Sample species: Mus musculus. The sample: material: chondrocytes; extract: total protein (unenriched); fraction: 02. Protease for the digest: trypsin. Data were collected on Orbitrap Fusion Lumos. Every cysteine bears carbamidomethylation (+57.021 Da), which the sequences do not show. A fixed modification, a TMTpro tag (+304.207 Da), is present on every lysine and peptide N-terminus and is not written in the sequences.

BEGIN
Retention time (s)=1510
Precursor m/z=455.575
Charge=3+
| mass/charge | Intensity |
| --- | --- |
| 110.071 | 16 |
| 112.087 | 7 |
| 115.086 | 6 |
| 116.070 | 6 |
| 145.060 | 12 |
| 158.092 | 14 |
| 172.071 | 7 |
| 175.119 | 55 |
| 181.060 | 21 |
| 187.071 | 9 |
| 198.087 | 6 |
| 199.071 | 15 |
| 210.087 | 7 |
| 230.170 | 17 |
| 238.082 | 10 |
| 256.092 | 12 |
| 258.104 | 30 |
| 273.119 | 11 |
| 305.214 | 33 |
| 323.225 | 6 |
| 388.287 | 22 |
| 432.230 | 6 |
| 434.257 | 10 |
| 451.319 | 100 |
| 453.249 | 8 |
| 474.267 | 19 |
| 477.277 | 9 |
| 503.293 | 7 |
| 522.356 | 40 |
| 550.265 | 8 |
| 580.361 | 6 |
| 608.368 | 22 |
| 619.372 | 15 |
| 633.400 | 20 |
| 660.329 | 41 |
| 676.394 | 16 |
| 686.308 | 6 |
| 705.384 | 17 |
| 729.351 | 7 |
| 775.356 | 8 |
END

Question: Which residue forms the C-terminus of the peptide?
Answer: R = arginine.

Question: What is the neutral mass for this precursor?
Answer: By the relation M = (m/z − 1.00728) × 3, M is 1363.703 Da.

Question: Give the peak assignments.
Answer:
mz,ion
112.087,immonium R-NH3
158.092,y1-NH3
175.119,y1
273.119,y2-NH3
305.214,tag ion
434.257,b1
474.267,y4
660.329,y6
705.384,b3
775.356,y7

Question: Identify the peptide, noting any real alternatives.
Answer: ERN(deam)GEAIDR (prob. 99%)